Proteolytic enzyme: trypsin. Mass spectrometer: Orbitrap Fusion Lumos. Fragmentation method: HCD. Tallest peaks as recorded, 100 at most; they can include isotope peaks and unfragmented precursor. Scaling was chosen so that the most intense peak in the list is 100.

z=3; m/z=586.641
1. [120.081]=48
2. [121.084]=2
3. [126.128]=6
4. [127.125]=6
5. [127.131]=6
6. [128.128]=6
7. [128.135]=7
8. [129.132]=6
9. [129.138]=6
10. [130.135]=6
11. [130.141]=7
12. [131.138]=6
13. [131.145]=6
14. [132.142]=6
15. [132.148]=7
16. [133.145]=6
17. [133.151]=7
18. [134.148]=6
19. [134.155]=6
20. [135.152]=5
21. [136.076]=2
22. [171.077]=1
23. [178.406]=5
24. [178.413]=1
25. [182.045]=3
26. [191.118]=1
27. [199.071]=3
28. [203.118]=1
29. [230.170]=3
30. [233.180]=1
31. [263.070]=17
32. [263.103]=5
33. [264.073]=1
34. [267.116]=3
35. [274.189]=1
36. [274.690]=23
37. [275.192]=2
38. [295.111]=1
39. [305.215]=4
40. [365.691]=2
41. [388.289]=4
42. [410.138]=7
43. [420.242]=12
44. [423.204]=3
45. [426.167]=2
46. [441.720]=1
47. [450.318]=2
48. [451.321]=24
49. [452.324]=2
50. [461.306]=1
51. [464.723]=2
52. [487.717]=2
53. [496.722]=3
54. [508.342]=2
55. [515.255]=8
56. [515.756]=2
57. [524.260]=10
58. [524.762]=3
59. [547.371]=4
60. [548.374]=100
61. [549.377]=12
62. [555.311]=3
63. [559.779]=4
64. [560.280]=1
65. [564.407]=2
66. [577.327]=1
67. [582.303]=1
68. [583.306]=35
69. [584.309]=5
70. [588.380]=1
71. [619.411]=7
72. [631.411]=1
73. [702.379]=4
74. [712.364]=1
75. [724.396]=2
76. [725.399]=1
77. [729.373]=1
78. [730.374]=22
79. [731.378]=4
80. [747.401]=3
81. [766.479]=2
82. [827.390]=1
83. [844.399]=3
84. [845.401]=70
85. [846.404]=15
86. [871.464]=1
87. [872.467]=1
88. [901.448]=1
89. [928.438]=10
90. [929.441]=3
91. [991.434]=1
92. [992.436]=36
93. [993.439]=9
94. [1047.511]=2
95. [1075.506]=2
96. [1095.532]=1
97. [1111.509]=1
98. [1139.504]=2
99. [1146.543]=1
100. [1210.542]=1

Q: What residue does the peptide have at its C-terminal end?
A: Residue: lysine (K).

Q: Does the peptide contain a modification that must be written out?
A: Yes. Modification(s): a TMTpro tag on the N-terminus, oxidation on M5 and a TMTpro tag on K9.

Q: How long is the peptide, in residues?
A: The peptide has 9 residues.

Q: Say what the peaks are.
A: immonium F = 120.081, immonium F isotope = 121.084, reporter ion = 126.128, reporter ion = 127.125, reporter ion = 127.131, reporter ion = 128.128, reporter ion = 128.135, reporter ion = 129.132, reporter ion = 129.138, reporter ion = 130.135, reporter ion = 130.141, reporter ion = 131.138, reporter ion = 131.145, reporter ion = 132.142, reporter ion = 132.148, reporter ion = 133.145, reporter ion = 133.151, reporter ion = 134.148, reporter ion = 134.155, reporter ion = 135.152, immonium Y = 136.076, internal DM[+15.9949] = 263.070, internal FD = 263.103, internal DM[+15.9949] isotope = 264.073, internal M[+15.9949]F-CO = 267.116, y2 2+ = 274.690, y2 2+ isotope = 275.192, internal M[+15.9949]F = 295.111, intact tag = 305.215, internal FDM[+15.9949] = 410.138, b1 = 420.242, internal YFD = 426.167, y1 = 451.321, y1 isotope = 452.324, y2 = 548.374, y2 isotope = 549.377, a2 = 555.311, b2 = 583.306, b2 isotope = 584.309, y3 = 619.411, a3 = 702.379, b3-H2O = 712.364, b3 = 730.374, b3 isotope = 731.378, y4 = 766.479, b4-H2O = 827.390, b4 = 845.401, b4 isotope = 846.404, b5-CH4SO = 928.438, b5-CH4SO isotope = 929.441, b5 = 992.436, b5 isotope = 993.439, b6-CH4SO = 1075.506, a6 = 1111.509, b6 = 1139.504, b7-CH4SO = 1146.543, b7 = 1210.542

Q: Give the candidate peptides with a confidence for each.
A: {"[+304.2071]-DYFDM[+15.9949]FAPK[+304.2071]": "99%"}

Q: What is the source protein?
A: Paxillin (PXN, P49023), residues 467 to 475.

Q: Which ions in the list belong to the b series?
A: b1, b2, b3, b4, b5, b6 and b7.

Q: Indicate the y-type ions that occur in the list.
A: y1, y2, y3 and y4.